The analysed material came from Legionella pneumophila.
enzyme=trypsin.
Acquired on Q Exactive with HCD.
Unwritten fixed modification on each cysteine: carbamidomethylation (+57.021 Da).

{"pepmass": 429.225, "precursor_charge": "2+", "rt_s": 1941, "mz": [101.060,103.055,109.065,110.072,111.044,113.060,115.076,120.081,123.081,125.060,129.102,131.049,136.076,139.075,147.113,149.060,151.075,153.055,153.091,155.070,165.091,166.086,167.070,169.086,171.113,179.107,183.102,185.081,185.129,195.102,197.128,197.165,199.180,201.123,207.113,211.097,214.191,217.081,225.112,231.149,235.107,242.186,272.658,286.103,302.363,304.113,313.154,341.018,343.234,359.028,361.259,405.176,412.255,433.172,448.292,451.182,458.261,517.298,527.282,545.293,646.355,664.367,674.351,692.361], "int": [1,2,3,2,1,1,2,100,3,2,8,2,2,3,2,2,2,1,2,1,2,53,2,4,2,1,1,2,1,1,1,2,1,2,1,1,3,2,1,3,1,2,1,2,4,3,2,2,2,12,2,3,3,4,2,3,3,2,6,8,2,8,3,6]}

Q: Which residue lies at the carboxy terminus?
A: F, that is, phenylalanine.

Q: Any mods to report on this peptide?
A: Nope.

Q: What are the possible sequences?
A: KITDSFF
How sure: good

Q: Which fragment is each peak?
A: immonium F = 120.081, y1 = 166.086, internal SF-CO = 207.113, a2 = 214.191, internal TD = 217.081, internal SF = 235.107, b2 = 242.186, internal TDS-H2O = 286.103, internal TDS = 304.113, y2 = 313.154, b3 = 343.234, internal TDSF = 451.182, b4 = 458.261, a5 = 517.298, b5-H2O = 527.282, b5 = 545.293, a6 = 664.367, b6-H2O = 674.351, b6 = 692.361

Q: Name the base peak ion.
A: The signal at m/z 120.081 is annotated immonium F: the immonium ion of phenylalanine.

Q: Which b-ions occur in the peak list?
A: b2, b3, b4, b5 and b6.